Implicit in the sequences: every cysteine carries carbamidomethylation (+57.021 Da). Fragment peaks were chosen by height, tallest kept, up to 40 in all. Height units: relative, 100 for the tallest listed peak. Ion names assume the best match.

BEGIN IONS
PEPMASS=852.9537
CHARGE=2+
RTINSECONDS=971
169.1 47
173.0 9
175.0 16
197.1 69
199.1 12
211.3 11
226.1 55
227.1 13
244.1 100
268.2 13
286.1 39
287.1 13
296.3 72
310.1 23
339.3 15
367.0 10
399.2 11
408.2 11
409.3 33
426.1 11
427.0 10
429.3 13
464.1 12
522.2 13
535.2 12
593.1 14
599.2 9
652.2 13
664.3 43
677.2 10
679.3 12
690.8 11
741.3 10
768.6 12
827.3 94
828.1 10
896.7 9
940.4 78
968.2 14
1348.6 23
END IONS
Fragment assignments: 175.0 -> y1 +R | 464.1 -> y4 +MGT | 593.1 -> y5 +E | 664.3 -> y6 +A | 827.3 -> y7 +Y | 940.4 -> y8 +L | 1348.6 -> y12 | 244.1 -> b2 +EN | 652.2 -> b6 | 226.1 -> b2-H2O | 339.3 -> b3-H2O | 535.2 -> b5-H2O | 426.1 -> a4 | 828.1 -> y7 M+1
Likeliest peptide: ENLPVVILYAEMGTR, 99%
Molecular formula: C76H125N19O23S
Calculated mass: 1703.8916 Da
Precursor error: +0.7 ppm
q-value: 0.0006

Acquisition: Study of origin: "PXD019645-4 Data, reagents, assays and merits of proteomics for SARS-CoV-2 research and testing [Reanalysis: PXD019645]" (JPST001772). Cleavage enzyme: trypsin. The data come from Orbitrap Fusion Lumos. Low-resolution MS/MS; allow 0.5 m/z on fragment masses.